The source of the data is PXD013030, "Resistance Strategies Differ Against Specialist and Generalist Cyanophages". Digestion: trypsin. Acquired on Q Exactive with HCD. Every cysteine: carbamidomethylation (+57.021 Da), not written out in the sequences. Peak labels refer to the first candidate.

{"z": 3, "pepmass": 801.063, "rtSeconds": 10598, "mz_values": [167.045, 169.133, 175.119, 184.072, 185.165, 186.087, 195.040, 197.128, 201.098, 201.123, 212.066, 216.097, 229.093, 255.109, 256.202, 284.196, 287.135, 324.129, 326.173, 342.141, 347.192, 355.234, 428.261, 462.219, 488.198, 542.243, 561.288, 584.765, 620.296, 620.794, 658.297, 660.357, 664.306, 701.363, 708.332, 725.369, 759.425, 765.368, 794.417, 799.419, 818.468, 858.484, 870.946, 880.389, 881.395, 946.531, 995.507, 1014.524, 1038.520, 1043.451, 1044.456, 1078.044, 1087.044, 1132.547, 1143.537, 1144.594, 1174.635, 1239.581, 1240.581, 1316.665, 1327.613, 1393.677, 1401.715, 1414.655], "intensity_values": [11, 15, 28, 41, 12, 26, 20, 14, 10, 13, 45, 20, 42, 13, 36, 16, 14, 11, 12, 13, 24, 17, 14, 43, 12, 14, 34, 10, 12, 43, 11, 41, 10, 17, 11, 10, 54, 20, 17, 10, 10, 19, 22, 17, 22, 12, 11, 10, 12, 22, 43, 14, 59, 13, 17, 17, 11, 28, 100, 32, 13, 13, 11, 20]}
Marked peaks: {"347.19": "y3", "462.22": "y4", "561.29": "y5", "660.36": "y6", "759.43": "y7", "1393.68": "y13", "870.95": "y16^2", "1038.52": "y19^2", "1087.04": "y20^2", "229.09": "b2", "1078.04": "y20-H2O^2", "212.07": "b2-NH3", "201.10": "a2"}
Potential peptides:
* NNPSFTPHLDTGDFVVVVN[Deamidated]AEK, probability 90%
Modified residues: deamidation on N19; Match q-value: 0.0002; Observed mass: 2400.167 Da